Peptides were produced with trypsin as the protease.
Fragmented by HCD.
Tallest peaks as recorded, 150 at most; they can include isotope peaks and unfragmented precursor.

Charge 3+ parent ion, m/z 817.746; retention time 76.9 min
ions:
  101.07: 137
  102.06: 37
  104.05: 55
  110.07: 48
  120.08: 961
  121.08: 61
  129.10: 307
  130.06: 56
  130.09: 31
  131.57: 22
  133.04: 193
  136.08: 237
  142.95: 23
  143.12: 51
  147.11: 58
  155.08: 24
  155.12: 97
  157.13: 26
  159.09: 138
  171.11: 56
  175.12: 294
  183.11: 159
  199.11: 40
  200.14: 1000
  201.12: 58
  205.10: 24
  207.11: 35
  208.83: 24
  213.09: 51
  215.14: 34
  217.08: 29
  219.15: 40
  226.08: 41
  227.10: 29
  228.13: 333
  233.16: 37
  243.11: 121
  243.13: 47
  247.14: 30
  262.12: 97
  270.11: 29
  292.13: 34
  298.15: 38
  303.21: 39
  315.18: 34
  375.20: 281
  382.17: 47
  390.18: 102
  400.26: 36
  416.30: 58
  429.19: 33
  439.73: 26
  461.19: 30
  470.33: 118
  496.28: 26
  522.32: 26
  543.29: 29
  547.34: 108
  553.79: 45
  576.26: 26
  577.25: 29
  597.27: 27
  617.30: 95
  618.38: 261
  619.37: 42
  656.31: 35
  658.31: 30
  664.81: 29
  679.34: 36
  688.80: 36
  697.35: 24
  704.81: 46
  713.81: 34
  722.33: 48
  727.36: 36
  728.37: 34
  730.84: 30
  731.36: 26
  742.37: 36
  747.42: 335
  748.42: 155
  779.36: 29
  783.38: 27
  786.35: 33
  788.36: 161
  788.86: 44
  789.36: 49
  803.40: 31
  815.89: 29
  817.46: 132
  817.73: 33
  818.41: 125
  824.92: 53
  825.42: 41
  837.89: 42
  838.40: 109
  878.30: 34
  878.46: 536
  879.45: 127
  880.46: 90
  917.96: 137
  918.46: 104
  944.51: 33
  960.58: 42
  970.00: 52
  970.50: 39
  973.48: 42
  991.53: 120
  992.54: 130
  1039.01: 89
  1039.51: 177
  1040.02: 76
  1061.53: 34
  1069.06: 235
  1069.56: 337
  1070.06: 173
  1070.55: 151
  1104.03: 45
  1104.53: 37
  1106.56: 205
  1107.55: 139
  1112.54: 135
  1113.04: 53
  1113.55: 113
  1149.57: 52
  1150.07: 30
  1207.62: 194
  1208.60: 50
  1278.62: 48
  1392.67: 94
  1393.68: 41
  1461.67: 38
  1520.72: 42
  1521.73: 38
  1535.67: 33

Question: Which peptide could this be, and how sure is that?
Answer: NLFNQWKQNATDIMEAMLKR
Certainty: firm, 99%

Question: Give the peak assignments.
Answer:
a2	200.14
immonium F	120.08
y7	878.46
y6	747.42
b2	228.13
y1	175.12
b3	375.20
y5	618.38
y9	1106.56
y10	1207.62
y17++ 13C	1039.51
y6 13C	748.42
immonium W	159.09
immonium Q	101.07
y15++	917.96
y18++	1112.54
y8 13C	992.54
internal-NQ	243.11
y8	991.53
y18++ 13C2	1113.55
y4	547.34
y15++ 13C	918.46
internal-FN	262.12
b5	617.30
y12	1392.67
y17++	1039.01
y17++ 13C2	1040.02
immonium F 13C	121.08
y3	416.30
immonium M	104.05
y14++	824.92
y18++ 13C	1113.04
b12-NH3++	722.33
y11	1278.62
y9++	553.79
y18-NH3++	1104.03
y16-NH3++	973.48
y13	1520.72
y12 13C	1393.68
y14++ 13C	825.42
y2	303.21
y13 13C	1521.73
immonium E	102.06
y18-NH3++ 13C	1104.53
internal-WK	315.18
b6-NH3	786.35
internal-NQW	429.19
b6	803.40
b12++	730.84
internal-TD	217.08
b11-NH3++	664.81
y8++	496.28
y7++	439.73

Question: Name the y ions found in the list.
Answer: y1, y2, y3, y4, y5, y6, y7, y8, y9, y10, y11, y12, y13, y14, y15, y17 and y18.

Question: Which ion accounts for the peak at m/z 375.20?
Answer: m/z 375.20 = b3; the first 3 residues (NLF), charge 1+.